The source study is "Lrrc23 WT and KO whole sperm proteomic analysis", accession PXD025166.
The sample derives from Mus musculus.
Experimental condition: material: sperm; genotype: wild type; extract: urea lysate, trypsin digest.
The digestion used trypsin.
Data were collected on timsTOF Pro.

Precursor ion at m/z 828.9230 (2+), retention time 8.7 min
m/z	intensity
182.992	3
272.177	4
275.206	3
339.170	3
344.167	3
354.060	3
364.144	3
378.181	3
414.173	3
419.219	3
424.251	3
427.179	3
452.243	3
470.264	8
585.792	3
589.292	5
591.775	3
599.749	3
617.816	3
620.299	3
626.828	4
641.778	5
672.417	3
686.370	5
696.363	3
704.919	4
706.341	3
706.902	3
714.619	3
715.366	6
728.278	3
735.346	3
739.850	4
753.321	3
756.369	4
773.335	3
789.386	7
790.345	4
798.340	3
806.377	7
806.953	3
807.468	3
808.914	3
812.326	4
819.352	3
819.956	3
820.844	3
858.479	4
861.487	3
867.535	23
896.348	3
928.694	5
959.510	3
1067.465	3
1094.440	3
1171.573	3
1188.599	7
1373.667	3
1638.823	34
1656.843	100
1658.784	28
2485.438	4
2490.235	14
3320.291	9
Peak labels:
275.206,y(2) +KK
686.370,y(12)++
470.264,b(5)
585.792,y(10)-NH3++
339.170,b(4)-H2O
452.243,b(5)-H2O
1656.843,precursor
Proposed peptide: EVGAIQSDLEENPKK (confidence 40%); alternatively another sequence or form (confidence 60%)